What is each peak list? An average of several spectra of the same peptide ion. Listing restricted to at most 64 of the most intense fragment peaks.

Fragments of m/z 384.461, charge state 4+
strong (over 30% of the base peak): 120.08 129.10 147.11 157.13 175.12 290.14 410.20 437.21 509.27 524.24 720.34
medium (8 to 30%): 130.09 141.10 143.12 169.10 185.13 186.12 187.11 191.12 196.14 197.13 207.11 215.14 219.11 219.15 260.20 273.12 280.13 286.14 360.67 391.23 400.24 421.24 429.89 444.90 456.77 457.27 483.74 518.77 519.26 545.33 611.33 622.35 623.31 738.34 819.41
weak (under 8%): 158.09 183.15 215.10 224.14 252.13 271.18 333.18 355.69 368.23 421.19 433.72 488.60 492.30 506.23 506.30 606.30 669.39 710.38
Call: ALEK[Carbamidomethyl]GIKDVSFDR
Confidence in the match: 0.60
Runners-up: [Carbamidomethyl]-ALEKGIKDVSFDR (0.20); ALE[Carbamidomethyl]KGIKDVSFDR (0.15)
Localization is not certain.
Protein match: Large ribosomal subunit protein uL18 (rplR, P0C018) | Location: 82-94 | Protein's organism: Escherichia coli
Fragment assignments, assuming the first: {"120.08": "Imm-F", "175.12": "y1", "157.13": "a2", "524.24": "y4", "437.21": "y3", "290.14": "y2", "185.13": "b2", "738.34": "y6", "187.11": "internal VS", "623.31": "y5", "219.11": "y3^2", "518.77": "y9^2", "611.33": "y10^2", "273.12": "y2-NH3", "169.10": "internal VS-H2O", "506.23": "y4-H2O", "488.60": "y12^3", "433.72": "y7^2", "215.10": "internal DV", "158.09": "y1-NH3", "669.39": "b6"}

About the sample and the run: This sample is of Escherichia coli origin. Fragmented using HCD.